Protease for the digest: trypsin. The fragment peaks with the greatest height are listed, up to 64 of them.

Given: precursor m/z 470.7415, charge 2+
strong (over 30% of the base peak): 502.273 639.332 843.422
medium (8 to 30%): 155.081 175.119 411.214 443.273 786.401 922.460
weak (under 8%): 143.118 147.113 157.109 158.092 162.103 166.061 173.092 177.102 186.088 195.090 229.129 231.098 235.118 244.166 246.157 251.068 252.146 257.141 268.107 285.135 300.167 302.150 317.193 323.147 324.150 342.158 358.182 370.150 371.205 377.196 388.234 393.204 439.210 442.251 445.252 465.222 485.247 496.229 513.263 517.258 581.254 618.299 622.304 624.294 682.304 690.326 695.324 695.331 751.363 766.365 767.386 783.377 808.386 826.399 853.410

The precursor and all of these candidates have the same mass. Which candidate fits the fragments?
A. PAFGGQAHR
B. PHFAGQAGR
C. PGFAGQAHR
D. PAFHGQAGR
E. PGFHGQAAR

E. In terms of matched b and y ions, the counts are 3 for A, 4 for B, 7 for C, 3 for D and 15 for E.

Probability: 0.99
Assigned peaks: 639.33 is y6, 502.27 is y5, 843.42 is y8, 155.08 is b2, 786.40 is y7, 175.12 is y1, 411.21 is a4, 445.25 is y4, 302.15 is b3, 285.14 is internal FH, 439.21 is b4, 257.14 is internal FH-CO, 317.19 is y3, 342.16 is internal GFH, 826.40 is y8-NH3, 158.09 is y1-NH3, 622.30 is y6-NH3, 485.25 is y5-NH3, 246.16 is y2, 195.09 is internal HG, 624.29 is b6, 229.13 is y2-NH3, 496.23 is b5, 300.17 is y3-NH3, 766.37 is b8, 695.32 is b7, 157.11 is y1-H2O, 186.09 is internal GQ, 323.15 is internal HGQ